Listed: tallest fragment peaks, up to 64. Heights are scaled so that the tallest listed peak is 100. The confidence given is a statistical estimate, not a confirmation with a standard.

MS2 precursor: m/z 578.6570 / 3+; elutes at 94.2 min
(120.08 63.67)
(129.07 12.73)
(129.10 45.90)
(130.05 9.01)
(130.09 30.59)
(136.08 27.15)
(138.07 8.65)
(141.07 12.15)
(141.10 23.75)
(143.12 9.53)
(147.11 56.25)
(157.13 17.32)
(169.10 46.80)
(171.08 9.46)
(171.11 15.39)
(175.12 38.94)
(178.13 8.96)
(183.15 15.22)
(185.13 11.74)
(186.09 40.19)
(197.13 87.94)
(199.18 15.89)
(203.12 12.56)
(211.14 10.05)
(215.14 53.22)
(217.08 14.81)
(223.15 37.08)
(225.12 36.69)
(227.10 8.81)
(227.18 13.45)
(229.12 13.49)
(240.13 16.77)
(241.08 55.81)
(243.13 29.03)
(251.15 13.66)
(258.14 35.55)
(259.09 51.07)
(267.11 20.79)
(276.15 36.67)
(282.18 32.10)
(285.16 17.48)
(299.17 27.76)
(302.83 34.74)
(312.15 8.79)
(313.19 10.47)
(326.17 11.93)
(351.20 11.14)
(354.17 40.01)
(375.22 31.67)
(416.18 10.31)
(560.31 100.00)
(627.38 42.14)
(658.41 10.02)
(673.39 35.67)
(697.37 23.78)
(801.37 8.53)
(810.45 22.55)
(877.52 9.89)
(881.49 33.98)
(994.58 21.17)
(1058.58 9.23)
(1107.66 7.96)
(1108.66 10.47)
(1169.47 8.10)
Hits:
1. LESEPALIALHSQLGR (almost certain, 99%)
Formula: C76H128N22O24; Calculated monoisotopic mass: 1732.9472 Da; Precursor mass error: +1.1 ppm; Matched intensity: 27%; Backbone bonds with an ion: 8 of 15; Protein: Ribosomal RNA large subunit methyltransferase K/L (rlmL, B4EVC6); Residues: 316-331; Species: Proteus mirabilis; Neutral mass: 1732.949 Da
Fragment matches: 175.12 [y1] | 215.14 [a2] | 225.12 [b2-H2O] | 243.13 [b2] | 282.18 [int. PAL] | 299.17 [int. QLG] | 312.15 [b3-H2O] | 560.31 [y5] | 697.37 [y6] | 810.45 [y7] | 881.49 [y8] | 994.58 [y9] | 1107.66 [y10] | 1108.66 [y10 isotope]

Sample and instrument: The study's record names Candida albicans and Proteus mirabilis HI4320. Sample conditions: strain: HI4320; medium: KBM cell culture medium; treatment: none (unconditioned medium); time: 5 h. Digestion enzyme: trypsin. Instrument of acquisition: Q Exactive HF.